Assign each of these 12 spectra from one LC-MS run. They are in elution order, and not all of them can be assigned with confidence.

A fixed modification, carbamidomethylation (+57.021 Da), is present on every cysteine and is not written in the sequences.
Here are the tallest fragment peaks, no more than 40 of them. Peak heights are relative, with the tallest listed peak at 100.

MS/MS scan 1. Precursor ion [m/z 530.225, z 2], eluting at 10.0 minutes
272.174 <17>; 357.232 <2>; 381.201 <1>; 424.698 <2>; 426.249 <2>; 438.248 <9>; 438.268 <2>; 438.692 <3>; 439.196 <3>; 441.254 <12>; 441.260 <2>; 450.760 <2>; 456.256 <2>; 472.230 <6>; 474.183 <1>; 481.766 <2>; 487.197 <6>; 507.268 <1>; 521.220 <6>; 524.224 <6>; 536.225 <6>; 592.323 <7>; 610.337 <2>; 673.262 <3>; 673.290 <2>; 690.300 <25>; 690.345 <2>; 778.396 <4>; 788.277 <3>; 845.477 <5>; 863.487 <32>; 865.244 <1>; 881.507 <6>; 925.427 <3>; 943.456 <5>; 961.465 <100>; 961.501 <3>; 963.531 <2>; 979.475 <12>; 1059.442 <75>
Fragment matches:
272.174	y2
424.698	y7-H3PO4(2+)
426.249	b4-H3PO4
438.248	y4-H3PO4
521.220	parent-H2O(2+)
524.224	b4
536.225	y4
690.300	b6-H3PO4
788.277	b6
1059.442	parent
Top candidate: LSRS[Phospho]PS[Phospho]PR (confidence 0.95)
Order not shown by the fragments: L1-S4, P5-S6, P7-R8

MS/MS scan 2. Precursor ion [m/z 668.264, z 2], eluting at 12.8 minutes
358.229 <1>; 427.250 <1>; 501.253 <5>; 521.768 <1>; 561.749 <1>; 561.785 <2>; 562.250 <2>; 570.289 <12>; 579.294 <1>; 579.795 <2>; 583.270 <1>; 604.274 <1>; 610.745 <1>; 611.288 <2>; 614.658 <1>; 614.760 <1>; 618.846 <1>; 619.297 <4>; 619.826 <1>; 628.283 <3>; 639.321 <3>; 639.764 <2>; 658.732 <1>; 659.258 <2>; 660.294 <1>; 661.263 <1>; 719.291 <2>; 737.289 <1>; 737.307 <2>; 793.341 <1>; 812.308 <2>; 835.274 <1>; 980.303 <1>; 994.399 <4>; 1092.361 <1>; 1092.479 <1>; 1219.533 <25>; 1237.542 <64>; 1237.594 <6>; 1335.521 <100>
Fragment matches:
501.253	y4
570.289	b6-H3PO4
659.258	parent-H2O(2+)
737.289	b7-H3PO4
812.308	y7
835.274	b7
994.399	b9-H3PO4
1092.361	b9
1335.521	parent
Top candidate: RSLS[Phospho]GSS[Phospho]PCPK (confidence 0.55); RS[Phospho]LSGSS[Phospho]PCPK (confidence 0.20); RSLSGS[Phospho]S[Phospho]PCPK (confidence 0.15)
Too few site-determining ions to place the modification firmly.

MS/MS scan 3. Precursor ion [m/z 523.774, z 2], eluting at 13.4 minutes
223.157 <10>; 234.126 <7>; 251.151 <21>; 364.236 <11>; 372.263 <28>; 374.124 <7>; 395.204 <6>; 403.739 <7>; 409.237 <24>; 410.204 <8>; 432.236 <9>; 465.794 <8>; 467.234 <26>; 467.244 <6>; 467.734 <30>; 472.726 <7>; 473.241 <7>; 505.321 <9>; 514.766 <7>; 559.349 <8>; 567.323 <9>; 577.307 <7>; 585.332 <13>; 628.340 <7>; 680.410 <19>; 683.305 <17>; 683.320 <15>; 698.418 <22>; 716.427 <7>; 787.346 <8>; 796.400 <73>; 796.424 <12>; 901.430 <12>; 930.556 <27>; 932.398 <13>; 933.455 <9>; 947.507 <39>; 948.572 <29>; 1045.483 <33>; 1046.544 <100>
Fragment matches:
223.157	a2
251.151	b2
364.236	b3
372.263	y3
395.204	internal HLGS
467.234	y8(2+)
467.734	y8(2+)+i
514.766	parent-H2O(2+)
577.307	b6-H3PO4
585.332	y6-H3PO4
683.305	y6
698.418	y7-H3PO4
796.400	y7
933.455	y8
1046.544	parent
Top candidate: IHLGSS[Phospho]PKK (confidence 0.90); IHLGS[Phospho]SPKK (confidence 0.10)
Too few site-determining ions to place the modification firmly.
Order not shown by the fragments: G4-S6, P7-K9

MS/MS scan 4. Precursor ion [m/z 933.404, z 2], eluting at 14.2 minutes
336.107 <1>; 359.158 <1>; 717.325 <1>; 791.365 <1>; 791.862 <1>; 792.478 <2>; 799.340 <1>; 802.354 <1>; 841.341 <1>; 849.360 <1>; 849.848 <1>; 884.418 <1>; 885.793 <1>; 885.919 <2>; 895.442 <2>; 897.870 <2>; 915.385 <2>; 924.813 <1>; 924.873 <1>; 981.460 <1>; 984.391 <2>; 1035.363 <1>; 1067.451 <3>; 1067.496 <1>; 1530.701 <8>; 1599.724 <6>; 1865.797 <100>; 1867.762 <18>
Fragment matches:
717.325	y14(2+)
799.340	b8
849.360	y16(2+)
884.418	parent-H3PO4(2+)
897.870	y17(2+)
924.873	parent-NH3(2+)
1067.451	y10
1530.701	y15
1599.724	y16-H3PO4
1865.797	parent
Top candidate: APS[Phospho]PPPTASNSSNSQSEK (confidence 0.90)
Order not shown by the fragments: P5-A8, S9-K18

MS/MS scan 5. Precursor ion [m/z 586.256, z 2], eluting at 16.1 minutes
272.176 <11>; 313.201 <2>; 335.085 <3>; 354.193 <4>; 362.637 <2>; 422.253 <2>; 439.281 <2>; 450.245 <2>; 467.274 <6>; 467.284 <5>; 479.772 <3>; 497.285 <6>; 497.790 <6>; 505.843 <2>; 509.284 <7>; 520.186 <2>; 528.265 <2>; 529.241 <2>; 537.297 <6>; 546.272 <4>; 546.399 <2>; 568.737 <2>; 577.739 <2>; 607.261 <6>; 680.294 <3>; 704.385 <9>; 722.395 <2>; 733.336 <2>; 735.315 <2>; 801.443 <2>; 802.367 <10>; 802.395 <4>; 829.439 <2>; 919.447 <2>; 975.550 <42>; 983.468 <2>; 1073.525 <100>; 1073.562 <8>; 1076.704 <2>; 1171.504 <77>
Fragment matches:
272.176	y2
354.193	b3-H3PO4
467.274	b4-H3PO4
509.284	y5-H3PO4
577.739	parent-NH3(2+)
607.261	y5
733.336	b6
802.367	b7-H3PO4
1171.504	parent
Top candidate: RQS[Phospho]LPAS[Phospho]PR (confidence 0.90)
Order not shown by the fragments: R1-L4, P5-A6, P8-R9

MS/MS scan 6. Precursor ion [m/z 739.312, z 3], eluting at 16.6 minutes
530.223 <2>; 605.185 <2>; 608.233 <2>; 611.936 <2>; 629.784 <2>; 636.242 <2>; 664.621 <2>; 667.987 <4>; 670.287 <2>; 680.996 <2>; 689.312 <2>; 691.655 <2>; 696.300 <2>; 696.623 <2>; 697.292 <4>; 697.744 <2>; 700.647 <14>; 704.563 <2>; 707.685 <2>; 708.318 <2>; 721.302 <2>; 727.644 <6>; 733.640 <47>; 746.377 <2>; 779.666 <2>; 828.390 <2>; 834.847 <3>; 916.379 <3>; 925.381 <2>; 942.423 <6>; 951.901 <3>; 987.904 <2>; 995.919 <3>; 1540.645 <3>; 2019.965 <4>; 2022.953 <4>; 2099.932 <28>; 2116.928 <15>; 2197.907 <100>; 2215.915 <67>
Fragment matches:
530.223	b5-H2O
696.300	y17(3+)
733.640	parent-NH3(3+)
834.847	y13(2+)
916.379	y14(2+)
925.381	y7-NH3
942.423	y7
951.901	y15(2+)
1540.645	y12
2215.915	parent
Top candidate: EPSAYQSSTRS[Phospho]PSPY[Phospho]SRR (confidence 0.35); EPSAYQSSTRS[Phospho]PS[Phospho]PYSRR (confidence 0.15); EPSAYQSSTRS[Phospho]PSPYS[Phospho]RR (confidence 0.05); EPSAYQS[Phospho]STRSPSPY[Phospho]SRR (confidence 0.05)
Too few site-determining ions to place the modification firmly.

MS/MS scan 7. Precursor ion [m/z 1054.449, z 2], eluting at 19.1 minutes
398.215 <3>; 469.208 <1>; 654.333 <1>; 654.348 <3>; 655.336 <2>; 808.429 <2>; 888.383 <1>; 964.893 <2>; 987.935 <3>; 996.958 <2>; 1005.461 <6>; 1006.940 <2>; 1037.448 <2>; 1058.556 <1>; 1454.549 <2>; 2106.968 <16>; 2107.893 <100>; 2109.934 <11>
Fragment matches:
398.215	b3
654.333	b5
888.383	y8
1005.461	parent-H3PO4(2+)
1454.549	y13
2107.893	parent
Top candidate: FIHQQPQSSS[Phospho]PVY[Phospho]GSSAK (confidence 0.15); FIHQQPQSS[Phospho]SPVY[Phospho]GSSAK (confidence 0.05); FIHQQPQSSS[Phospho]PVYGS[Phospho]SAK (confidence 0.05); FIHQQPQSSS[Phospho]PVYGSS[Phospho]AK (confidence 0.05)
Too few site-determining ions to place the modification firmly.

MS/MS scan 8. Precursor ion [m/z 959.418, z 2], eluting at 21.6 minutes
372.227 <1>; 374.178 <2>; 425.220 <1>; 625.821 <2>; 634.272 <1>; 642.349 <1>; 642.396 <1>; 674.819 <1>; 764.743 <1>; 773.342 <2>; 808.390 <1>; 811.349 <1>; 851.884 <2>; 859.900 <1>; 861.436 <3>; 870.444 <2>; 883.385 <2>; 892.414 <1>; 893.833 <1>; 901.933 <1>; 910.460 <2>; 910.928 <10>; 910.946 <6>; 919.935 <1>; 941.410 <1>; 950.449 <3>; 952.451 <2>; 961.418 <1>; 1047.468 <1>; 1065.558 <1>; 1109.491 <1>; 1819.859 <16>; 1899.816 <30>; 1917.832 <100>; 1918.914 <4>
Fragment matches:
372.227	y3
642.349	b7
674.819	y12-H3PO4(2+)
773.342	y13(2+)
883.385	y7
1065.558	b11-H3PO4
1109.491	y9
1917.832	parent
Top candidate: ESGVVAVS[Phospho]PEKSES[Phospho]PQK (confidence 0.70); ESGVVAVS[Phospho]PEKS[Phospho]ESPQK (confidence 0.20)
Too few site-determining ions to place the modification firmly.

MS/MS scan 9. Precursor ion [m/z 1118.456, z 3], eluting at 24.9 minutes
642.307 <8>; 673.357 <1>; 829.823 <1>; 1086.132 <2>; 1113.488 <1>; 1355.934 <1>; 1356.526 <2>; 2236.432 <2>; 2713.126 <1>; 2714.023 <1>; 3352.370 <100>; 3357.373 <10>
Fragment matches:
642.307	y6
1113.488	b21(2+)
1356.526	b24(2+)
Top candidate: ITETGAVKPTGECSGEQS[Phospho]PDTNY[Phospho]EPPGEDK (confidence 0.30)

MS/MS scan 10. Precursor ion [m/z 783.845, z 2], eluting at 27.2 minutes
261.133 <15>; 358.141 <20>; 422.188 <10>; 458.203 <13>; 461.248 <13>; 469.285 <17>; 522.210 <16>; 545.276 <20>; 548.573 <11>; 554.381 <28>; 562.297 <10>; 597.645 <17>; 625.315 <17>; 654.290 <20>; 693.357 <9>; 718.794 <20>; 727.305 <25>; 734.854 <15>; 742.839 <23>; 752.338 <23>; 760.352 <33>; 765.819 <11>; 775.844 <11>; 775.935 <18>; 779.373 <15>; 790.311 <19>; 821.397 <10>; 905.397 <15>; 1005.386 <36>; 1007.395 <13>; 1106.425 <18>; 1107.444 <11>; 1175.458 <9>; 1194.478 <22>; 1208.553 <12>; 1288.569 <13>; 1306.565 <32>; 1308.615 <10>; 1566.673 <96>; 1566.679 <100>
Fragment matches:
261.133	b2
461.248	b4
562.297	b5
718.794	y12-NH3(2+)
727.305	y12(2+)
734.854	parent-H3PO4(2+)
760.352	b7-H2O
1005.386	y8
1106.425	y9
1175.458	y10-H2O
1288.569	y11-H2O
1306.565	y11
1566.679	parent
Top candidate: LM[Oxidation]LSTSEY[Phospho]SQSPK (confidence 0.70); LM[Oxidation]LSTSEYSQS[Phospho]PK (confidence 0.10); LM[Oxidation]LSTSEYS[Phospho]QSPK (confidence 0.05)
Too few site-determining ions to place the modification firmly.

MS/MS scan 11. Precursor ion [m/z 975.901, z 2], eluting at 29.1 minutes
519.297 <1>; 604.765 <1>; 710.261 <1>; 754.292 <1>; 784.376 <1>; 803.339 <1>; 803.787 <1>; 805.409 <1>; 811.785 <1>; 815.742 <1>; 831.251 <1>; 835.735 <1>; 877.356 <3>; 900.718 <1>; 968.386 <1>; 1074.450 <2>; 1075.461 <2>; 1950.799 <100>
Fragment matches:
877.356	b6
1074.450	y8
1075.461	b8
1950.799	parent
Top candidate: KVYENY[Phospho]PTY[Phospho]DLTER (confidence 0.35); KVY[Phospho]ENYPTY[Phospho]DLTER (confidence 0.10); KVYENY[Phospho]PTYDLT[Phospho]ER (confidence 0.05)
Too few site-determining ions to place the modification firmly.

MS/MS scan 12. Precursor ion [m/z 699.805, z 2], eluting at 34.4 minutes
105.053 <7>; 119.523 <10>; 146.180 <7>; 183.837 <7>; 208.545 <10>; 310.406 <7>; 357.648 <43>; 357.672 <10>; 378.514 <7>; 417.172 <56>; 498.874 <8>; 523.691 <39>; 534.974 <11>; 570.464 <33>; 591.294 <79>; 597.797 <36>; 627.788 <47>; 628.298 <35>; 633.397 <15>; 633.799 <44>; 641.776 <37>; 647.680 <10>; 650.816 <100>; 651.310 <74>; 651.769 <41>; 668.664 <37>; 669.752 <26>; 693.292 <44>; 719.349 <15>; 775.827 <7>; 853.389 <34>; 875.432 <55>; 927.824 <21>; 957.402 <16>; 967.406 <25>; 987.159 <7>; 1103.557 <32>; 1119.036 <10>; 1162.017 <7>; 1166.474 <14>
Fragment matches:
591.294	y5
650.816	parent-H3PO4(2+)
719.349	y6
875.432	y8
1103.557	y10
Top candidate: S[Phospho]QDLGVQFPGDR (confidence 0.90)
Order not shown by the fragments: S1-Q2, D3-L4, G5-V6, F8-R12

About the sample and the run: The sample was prepared from Homo sapiens. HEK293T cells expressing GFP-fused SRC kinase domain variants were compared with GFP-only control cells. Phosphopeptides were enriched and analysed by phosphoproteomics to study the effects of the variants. Enzyme used for proteolysis: trypsin.